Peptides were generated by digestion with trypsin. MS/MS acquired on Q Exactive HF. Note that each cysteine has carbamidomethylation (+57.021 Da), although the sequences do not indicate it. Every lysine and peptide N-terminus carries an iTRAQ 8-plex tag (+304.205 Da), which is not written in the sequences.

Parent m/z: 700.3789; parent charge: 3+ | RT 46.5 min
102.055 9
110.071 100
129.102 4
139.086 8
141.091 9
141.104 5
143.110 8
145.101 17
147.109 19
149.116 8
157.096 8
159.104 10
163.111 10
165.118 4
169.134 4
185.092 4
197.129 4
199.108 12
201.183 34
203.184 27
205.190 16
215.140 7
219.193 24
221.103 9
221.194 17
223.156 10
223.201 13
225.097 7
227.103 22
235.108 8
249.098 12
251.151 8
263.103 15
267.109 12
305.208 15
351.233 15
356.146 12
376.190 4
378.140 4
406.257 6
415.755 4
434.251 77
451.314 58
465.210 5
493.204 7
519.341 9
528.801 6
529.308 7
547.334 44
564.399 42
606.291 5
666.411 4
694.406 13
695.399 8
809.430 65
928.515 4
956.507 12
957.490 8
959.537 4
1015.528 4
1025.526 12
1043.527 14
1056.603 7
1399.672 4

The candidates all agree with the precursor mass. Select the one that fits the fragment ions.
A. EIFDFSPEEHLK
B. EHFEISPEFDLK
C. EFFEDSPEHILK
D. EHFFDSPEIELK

Chosen: A (EIFDFSPEEHLK).

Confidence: high
What each peak is:
E immonium 102.055
H immonium 110.071
internal SP-CO 157.096
internal SP 185.092
internal PE-CO 199.108
internal PE 227.103
internal FS 235.108
internal EH-H2O 249.098
internal FD 263.103
internal EH 267.109
cleaved tag 305.208
y3++ 351.233
internal PEE 356.146
a1 406.257
y4++ 415.755
b1 434.251
y1 451.314
internal PEEH 493.204
a2 519.341
y6++ 528.801
b2 547.334
y2 564.399
a3 666.411
b3 694.406
b4 809.430
b5 956.507
y5 959.537
a6 1015.528
b6-H2O 1025.526
b6 1043.527
y6 1056.603